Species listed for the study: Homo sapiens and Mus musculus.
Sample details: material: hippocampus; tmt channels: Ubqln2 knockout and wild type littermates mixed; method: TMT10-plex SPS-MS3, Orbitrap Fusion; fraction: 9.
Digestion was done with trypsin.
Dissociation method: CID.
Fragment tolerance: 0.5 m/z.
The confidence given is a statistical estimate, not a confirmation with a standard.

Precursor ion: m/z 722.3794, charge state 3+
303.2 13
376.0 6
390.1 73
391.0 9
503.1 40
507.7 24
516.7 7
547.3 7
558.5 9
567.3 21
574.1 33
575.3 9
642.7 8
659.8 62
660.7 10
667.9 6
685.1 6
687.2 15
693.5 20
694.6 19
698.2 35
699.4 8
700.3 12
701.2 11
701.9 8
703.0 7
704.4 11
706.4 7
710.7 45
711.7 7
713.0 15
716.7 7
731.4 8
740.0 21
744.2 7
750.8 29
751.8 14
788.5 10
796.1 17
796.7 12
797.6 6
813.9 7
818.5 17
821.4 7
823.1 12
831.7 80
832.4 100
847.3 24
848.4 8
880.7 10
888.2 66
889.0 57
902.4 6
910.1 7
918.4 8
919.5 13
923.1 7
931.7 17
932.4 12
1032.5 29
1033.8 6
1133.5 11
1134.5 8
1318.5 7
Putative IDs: {"(+229.16)-PNYDVTLTNAC(+57.02)IALSQR": "99%"}
Mods: a TMT 6/10/11-plex tag on the N-terminus and carbamidomethylation on C11
Molecular formula: C90[13C]4H154N25[15N]O30S
Calculated mass: 2164.1149 Da
Explained intensity: 52%
Bonds covered: 8 of 16
Protein's organism: Mus musculus
Peak labels:
303.2 13 y2
376.0 6 none
390.1 73 y3
391.0 9 y3 isotope
503.1 40 y4
507.7 24 none
516.7 7 none
547.3 7 none
558.5 9 b8-H2O²⁺ or y10-H2O²⁺
567.3 21 y10²⁺ or b8²⁺
574.1 33 y5
575.3 9 y5 isotope
642.7 8 none
659.8 62 b10²⁺
660.7 10 none
667.9 6 none
685.1 6 none
687.2 15 y6
693.5 20 none
694.6 19 none
698.2 35 none
699.4 8 none
700.3 12 none
701.2 11 none
701.9 8 none
703.0 7 none
704.4 11 none
706.4 7 none
710.7 45 none
711.7 7 none
713.0 15 none
716.7 7 none
731.4 8 none
740.0 21 b11²⁺
744.2 7 none
750.8 29 none
751.8 14 none
788.5 10 none
796.1 17 b12²⁺
796.7 12 none
797.6 6 none
813.9 7 none
818.5 17 b5
821.4 7 none
823.1 12 b13-H2O²⁺
831.7 80 none
832.4 100 b13²⁺
847.3 24 y7
848.4 8 y7 isotope
880.7 10 none
888.2 66 b14²⁺
889.0 57 none
902.4 6 b6-NH3
910.1 7 none
918.4 8 y8
919.5 13 none
923.1 7 b15-H2O²⁺
931.7 17 b15²⁺
932.4 12 none
1032.5 29 b7 or y9
1033.8 6 none
1133.5 11 y10 or b8
1134.5 8 none
1318.5 7 b10